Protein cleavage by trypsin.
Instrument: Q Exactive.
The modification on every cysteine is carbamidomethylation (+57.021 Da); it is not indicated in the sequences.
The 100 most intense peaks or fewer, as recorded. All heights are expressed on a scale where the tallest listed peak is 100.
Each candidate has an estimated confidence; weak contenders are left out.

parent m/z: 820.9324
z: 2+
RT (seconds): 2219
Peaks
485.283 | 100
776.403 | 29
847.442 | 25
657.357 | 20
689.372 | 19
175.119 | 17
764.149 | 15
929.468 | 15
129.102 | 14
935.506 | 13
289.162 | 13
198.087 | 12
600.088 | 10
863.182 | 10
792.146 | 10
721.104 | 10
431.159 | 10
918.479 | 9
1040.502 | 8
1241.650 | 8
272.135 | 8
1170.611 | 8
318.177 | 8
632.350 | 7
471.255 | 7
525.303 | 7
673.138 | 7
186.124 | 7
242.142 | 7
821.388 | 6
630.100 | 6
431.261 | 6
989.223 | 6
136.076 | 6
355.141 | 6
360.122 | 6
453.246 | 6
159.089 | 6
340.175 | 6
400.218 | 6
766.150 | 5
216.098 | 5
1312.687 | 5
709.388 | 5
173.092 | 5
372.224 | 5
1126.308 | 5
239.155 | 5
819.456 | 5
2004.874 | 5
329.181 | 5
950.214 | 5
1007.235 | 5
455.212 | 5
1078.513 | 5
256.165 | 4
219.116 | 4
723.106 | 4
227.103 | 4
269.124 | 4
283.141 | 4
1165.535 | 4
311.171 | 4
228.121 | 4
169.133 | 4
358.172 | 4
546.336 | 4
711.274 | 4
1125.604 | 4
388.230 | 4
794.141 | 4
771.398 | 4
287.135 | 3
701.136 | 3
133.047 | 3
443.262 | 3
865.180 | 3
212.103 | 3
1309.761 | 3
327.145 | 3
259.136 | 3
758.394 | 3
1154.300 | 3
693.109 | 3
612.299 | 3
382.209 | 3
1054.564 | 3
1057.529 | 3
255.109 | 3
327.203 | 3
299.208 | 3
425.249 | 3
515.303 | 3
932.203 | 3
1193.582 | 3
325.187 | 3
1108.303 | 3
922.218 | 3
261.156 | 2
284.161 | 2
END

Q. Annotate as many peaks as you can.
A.
| m/z | ion |
|---|---|
| 261.156 | y2 |
| 318.177 | y3 |
| 431.261 | y4 |
| 657.357 | y6 |
| 771.398 | y7 |
| 929.468 | y9 |
| 1057.529 | y10 |
| 1170.611 | y11 |
| 1241.650 | y12 |
| 1312.687 | y13 |
| 216.098 | b3 |
| 329.181 | b4 |
| 400.218 | b5 |
| 471.255 | b6 |
| 1040.502 | y10-NH3 |
| 198.087 | b3-H2O |
| 311.171 | b4-H2O |
| 382.209 | b5-H2O |
| 453.246 | b6-H2O |
| 1193.582 | b13-NH3 |
| 372.224 | a5 |
| 443.262 | a6 |

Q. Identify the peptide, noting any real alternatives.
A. GSALAALQGTNPELGKN (secure)

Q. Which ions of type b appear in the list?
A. b3, b4, b5 and b6.